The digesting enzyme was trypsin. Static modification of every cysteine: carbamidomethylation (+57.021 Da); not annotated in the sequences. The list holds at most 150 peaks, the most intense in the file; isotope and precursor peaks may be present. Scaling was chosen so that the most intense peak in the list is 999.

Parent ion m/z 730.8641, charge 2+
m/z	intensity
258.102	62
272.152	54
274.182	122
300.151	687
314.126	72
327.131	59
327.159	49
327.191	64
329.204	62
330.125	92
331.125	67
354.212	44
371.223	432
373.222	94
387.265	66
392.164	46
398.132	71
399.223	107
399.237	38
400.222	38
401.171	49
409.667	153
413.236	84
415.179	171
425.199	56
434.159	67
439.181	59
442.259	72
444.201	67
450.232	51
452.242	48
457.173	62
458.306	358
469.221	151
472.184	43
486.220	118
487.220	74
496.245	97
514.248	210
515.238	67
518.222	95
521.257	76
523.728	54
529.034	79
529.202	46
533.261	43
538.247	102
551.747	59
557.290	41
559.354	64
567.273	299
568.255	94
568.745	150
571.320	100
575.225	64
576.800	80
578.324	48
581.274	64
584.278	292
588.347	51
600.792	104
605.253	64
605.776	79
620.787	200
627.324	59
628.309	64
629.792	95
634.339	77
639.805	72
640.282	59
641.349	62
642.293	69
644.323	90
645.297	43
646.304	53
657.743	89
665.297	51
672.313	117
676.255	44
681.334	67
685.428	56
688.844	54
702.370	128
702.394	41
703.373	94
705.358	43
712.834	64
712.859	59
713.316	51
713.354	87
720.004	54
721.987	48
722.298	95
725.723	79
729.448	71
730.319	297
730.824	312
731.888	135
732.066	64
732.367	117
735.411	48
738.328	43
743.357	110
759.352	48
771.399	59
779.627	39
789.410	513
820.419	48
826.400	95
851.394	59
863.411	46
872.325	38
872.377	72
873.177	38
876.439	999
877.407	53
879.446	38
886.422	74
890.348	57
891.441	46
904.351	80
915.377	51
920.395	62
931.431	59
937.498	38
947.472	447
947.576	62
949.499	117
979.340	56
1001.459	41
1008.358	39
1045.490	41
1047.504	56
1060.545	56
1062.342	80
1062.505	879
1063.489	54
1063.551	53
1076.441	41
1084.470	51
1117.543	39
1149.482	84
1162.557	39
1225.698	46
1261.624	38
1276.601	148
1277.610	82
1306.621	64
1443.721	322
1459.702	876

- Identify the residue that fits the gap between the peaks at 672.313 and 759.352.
  The spacing of 87.039 matches serine (S), whose residue mass is 87.032.

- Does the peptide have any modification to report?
  No reportable modification.

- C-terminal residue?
  Arginine [R].

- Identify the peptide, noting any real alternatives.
  ALDVDASSDEAIVR
Match confidence: 99%

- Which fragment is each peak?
  274.18 y2 | 300.15 b3 | 330.13 int(DVD) | 387.27 y3 | 399.22 b4 | 400.22 b4 iso1 | 413.24 int(EAIV) | 458.31 y4 | 496.25 b5-H2O | 514.25 b5 | 567.27 b6-H2O | 629.79 y12-H2O^2 | 644.32 a7 | 672.31 b7 | 702.37 y6 | 703.37 y6 iso1 | 759.35 b8 | 771.40 y7-H2O | 789.41 y7 | 876.44 y8 | 947.47 y9 | 1045.49 y10-NH3 | 1062.51 y10 | 1276.60 y12 | 1277.61 y12 iso1

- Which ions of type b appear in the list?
  b3, b4, b5, b7 and b8.